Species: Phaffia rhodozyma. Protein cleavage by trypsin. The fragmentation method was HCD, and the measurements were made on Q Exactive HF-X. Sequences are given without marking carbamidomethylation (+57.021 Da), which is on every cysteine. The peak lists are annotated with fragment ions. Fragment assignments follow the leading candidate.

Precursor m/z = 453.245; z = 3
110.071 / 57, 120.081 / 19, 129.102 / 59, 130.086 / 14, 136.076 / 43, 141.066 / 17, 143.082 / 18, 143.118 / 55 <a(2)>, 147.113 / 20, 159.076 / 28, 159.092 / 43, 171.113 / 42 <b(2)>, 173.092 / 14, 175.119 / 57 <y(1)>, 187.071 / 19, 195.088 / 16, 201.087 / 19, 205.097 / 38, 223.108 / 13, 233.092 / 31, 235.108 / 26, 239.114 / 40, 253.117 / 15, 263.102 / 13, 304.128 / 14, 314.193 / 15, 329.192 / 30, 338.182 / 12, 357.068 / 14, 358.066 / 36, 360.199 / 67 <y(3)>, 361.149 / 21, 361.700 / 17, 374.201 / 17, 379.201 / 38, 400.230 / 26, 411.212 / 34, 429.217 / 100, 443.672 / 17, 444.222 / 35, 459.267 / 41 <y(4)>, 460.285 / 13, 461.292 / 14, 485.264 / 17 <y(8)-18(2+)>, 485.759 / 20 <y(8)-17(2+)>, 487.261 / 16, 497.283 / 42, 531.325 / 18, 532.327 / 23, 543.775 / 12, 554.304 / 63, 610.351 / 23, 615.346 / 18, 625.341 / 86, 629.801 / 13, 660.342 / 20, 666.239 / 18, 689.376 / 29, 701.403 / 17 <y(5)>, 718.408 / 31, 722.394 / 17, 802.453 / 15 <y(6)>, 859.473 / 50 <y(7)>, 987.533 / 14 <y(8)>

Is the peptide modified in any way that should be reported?
Yes. Modification list: a diglycine remnant of ubiquitin on K8.

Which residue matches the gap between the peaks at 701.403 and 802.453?
That is a gap of 101.050, so it matches threonine (T) (residue mass 101.048).

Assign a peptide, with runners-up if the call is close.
{"VAAEQGTK(+114.04)VGQR": 0.99}

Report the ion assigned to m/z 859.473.
You are looking at y(7) at m/z 859.473, which corresponds to the last 7 residues (GTKVGQR), charge 1+.